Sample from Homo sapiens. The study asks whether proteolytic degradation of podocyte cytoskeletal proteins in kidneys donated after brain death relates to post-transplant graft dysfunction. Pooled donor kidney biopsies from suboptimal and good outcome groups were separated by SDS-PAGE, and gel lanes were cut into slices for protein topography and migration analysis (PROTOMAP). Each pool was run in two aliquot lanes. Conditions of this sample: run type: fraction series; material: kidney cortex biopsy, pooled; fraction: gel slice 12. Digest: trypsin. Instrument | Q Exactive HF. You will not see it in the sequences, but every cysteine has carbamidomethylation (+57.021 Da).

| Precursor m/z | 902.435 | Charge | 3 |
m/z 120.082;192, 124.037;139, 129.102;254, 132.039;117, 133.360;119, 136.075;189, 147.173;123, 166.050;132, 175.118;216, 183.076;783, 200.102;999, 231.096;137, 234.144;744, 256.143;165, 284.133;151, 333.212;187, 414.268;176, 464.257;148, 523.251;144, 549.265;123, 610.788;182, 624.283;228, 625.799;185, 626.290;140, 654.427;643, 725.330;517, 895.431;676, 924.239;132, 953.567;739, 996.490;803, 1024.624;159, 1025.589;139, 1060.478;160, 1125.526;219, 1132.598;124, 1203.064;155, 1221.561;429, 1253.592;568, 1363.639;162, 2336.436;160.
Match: AQTGLDIREFYGQTETGLTCMVSK [90%]
Modified residues: only the fixed ones
Calculated mass: 2704.2837 Da
Explained intensity: 58%
Bonds covered: 10 of 23
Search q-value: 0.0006
Protein match: Acyl-coenzyme A synthetase ACSM2B, mitochondrial (ACSM2B, Q68CK6)
Order not fixed by the main ion series: A1-Q2, G4-T14, G17-L18, S23-K24
Ion assignments: {"234.144": "y2", "333.212": "y3", "464.257": "y4", "624.283": "y5", "725.330": "y6", "895.431": "y8", "996.490": "y9", "1125.526": "y10", "1203.064": "y21++", "1253.592": "y22++", "200.102": "b2", "129.102": "y1-H2O", "183.076": "b2-NH3", "231.096": "int(TE)", "120.082": "imm(F)", "136.075": "imm(Y)"}